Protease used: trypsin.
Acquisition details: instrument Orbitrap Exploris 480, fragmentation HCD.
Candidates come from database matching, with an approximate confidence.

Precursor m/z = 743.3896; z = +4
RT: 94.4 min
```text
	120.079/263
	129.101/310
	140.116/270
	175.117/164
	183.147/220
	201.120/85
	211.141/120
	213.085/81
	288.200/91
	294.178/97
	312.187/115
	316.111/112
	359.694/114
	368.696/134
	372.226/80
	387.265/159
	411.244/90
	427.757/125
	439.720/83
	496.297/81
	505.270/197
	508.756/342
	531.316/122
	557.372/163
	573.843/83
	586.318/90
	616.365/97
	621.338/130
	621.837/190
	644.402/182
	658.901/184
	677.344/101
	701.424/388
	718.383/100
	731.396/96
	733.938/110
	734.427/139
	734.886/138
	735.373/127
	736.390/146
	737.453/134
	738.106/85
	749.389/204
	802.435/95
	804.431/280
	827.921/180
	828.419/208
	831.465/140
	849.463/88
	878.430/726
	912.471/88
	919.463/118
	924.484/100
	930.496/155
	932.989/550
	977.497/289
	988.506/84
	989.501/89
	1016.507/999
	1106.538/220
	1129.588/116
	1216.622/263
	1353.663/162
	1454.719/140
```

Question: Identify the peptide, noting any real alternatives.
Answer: KFTAGPFEVEPITVTHSIPDC(+57.02)SGIVLR
Confidence: high

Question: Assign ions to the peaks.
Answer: 1016.507 y9 | 878.430 b8 | 932.989 y17^2 | 508.756 y9^2 | 977.497 b9 | 804.431 y7 | 120.079 F immonium | 1216.622 y11 | 1106.538 b10 | 183.147 internal PI-CO | 828.419 y15^2+i | 749.389 b7 | 505.270 b5 | 644.402 y6 | 827.921 y15^2 | 175.117 y1 | 557.372 y5 | 387.265 y3 | 1454.719 y13 | 211.141 internal PI | 919.463 y8 | 1129.588 y10 | 312.187 internal PIT | 677.344 y12^2 | 924.484 y17-NH3^2 | 294.178 internal PIT-H2O | 288.200 y2 | 201.120 internal TV | 988.506 y18-H2O^2 | 439.720 b8^2 | 213.085 internal PD